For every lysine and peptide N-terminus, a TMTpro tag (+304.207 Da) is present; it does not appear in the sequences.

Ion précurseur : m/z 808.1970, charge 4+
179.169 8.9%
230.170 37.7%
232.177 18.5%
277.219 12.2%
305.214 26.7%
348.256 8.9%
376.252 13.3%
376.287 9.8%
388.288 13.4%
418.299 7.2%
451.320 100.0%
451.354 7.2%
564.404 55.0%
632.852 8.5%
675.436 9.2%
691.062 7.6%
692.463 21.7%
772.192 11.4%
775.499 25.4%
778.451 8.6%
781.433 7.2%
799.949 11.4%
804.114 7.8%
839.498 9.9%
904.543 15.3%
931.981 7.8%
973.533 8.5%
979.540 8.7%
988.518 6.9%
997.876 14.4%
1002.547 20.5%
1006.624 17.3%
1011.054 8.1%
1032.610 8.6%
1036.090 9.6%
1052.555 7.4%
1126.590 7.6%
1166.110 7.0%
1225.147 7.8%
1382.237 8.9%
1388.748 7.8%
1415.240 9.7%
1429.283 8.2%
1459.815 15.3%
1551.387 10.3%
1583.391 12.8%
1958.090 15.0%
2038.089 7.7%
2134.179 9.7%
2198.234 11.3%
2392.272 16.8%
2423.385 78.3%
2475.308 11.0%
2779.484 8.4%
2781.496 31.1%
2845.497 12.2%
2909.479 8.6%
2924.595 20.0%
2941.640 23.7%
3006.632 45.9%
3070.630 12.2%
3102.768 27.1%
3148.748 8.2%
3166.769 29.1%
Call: AM[+15.9949]KDEEKMELQEM[+15.9949]QLK [weak, 45%]; or AMKDEEKM[+15.9949]ELQEM[+15.9949]QLK [weak, 45%]
Organism: Mus musculus
Measured neutral mass: 3228.759 Da
Matched peaks under the best match:
mz,ion
305.214,cleaved tag
348.256,a1
376.252,b1
451.320,y1
564.404,y2
675.436,y3-17
692.463,y3
775.499,y4-64
839.498,y4
904.543,y5-64
1006.624,b4-64
1011.054,b9^2
2134.179,b10
2198.234,b11-64

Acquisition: The biological source of the sample is Mus musculus. The proteins underwent trypsin digestion. MS/MS acquired on Orbitrap Fusion Lumos.